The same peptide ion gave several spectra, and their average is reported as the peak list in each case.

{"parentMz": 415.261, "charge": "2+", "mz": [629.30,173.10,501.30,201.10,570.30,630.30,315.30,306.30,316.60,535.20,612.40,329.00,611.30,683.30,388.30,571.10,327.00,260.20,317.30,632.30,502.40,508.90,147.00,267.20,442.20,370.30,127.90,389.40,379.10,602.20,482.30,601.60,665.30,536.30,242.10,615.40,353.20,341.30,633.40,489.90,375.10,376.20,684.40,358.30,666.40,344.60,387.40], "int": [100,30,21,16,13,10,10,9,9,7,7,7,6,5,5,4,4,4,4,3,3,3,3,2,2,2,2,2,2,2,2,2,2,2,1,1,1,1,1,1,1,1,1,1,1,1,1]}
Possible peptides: {"SIQLQLK": 0.99}
Mods: none
Molecular formula: C37H68N10O11
Theoretical neutral mass: 828.5069 Da
Protein match: U3 small nucleolar RNA-associated protein 22 (utp22, O94676)
Explained peaks: 147.00 y1 | 173.10 a2 | 201.10 b2 | 260.20 y2 | 315.30 y5++ | 329.00 b3 | 388.30 y3 | 501.30 y4 | 502.40 y4 M+1 | 570.30 b5 | 611.30 y5-H2O | 612.40 y5-NH3 | 629.30 y5 | 630.30 y5 M+1 | 683.30 b6 | 684.40 b6 M+1

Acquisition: Sample origin: Schizosaccharomyces pombe. Fragmentation used: CID. The fragment scans are low resolution (about ±0.5 m/z).